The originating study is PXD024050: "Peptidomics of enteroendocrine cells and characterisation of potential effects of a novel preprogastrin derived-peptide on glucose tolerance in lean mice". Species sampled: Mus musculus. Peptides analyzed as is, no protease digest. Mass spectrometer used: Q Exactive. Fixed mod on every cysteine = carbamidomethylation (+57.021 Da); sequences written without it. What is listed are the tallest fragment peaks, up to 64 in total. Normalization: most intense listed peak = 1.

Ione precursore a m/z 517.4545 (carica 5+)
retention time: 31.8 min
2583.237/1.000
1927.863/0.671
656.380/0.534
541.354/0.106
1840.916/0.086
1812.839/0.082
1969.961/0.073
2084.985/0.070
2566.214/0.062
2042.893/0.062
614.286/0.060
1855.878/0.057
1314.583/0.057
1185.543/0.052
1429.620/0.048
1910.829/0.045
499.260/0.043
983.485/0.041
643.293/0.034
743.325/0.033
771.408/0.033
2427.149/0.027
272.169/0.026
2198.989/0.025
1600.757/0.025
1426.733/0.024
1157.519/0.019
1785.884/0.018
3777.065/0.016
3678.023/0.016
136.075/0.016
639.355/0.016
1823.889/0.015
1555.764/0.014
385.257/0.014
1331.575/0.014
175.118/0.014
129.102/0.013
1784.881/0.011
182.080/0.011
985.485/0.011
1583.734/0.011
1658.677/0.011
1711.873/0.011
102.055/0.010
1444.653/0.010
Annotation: 175.118: y1+, 272.169: y2+, 385.257: y3+, 541.354: y4+, 656.380: y5+, 771.408: y6+, 983.485: y8+, 1426.733: y12+, 1555.764: y13+, 1711.873: y14+, 1840.916: y15+, 1969.961: y16+, 985.485: y16++, 2084.985: y17+, 2427.149: y21+, 499.260: b5+, 614.286: b6+, 743.325: b7+, 1157.519: b10+, 1331.575: b12+, 1444.653: b13+, 1600.757: b14+, 1812.839: b16+, 1927.863: b17+, 643.293: b17+++, 2042.893: b18+, 2198.989: b19+, 639.355: y5-NH3+, 1823.889: y15-NH3+, 1583.734: b14-NH3+, 1910.829: b17-NH3+, 2583.237: precursor+, 102.055: Imm-E
Best match: RLGGDDEERESSLRPDDDRIPR (99%)
Formula: C103H171N37O41
Calculated monoisotopic mass: 2582.2433 Da
Share of listed intensity explained: 89%
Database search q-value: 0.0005
From protein: Eukaryotic translation initiation factor 3 subunit A (Eif3a, P23116)
Protein positions: 938-959
Protein's organism: Mus musculus